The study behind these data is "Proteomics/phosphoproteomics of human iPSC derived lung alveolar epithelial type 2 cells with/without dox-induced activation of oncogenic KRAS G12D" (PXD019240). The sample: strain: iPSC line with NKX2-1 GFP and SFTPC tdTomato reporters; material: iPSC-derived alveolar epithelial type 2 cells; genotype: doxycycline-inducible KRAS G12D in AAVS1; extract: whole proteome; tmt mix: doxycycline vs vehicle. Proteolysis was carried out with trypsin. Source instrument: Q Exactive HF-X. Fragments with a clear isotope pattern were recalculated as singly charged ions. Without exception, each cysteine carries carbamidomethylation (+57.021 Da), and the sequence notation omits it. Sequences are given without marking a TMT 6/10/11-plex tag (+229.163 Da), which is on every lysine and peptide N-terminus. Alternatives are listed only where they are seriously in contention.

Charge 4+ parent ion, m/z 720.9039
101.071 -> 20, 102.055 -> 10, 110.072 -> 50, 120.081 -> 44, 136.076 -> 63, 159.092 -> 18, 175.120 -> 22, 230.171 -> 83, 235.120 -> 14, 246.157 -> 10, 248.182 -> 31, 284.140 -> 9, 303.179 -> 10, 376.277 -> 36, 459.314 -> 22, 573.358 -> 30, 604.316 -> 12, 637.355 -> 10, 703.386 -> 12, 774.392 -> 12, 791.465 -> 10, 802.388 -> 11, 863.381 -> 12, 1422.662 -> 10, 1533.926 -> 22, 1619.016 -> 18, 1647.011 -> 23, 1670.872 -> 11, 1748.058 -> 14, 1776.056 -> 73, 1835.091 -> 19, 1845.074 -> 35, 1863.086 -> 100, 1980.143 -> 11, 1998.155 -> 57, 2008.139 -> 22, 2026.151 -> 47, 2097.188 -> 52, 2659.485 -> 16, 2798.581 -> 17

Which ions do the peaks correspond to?
y1 +K 376.277
y3 +NM[Oxidation] 637.355
b8 1533.926
b9 +L 1647.011
b10 +E 1776.056
b11 +S 1863.086
b12 +Y 2026.151
b13 +A 2097.188
y2-CH4SO 459.314
y3-CH4SO 573.358
y5-CH4SO 791.465
b11-H2O 1845.074
b12-H2O 2008.139
a9 1619.016
a10 1748.058
a11 1835.091
a12 1998.155
immonium E 102.055
immonium F 120.081
immonium Y 136.076
intact tag 230.171

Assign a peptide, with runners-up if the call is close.
DKVSSKNSLESYAFNM[Oxidation]K (very strong, 99%)

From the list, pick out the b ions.
b8, b9, b10, b11, b12 and b13.

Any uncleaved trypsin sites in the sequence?
Yes, 2: after K2 and K6.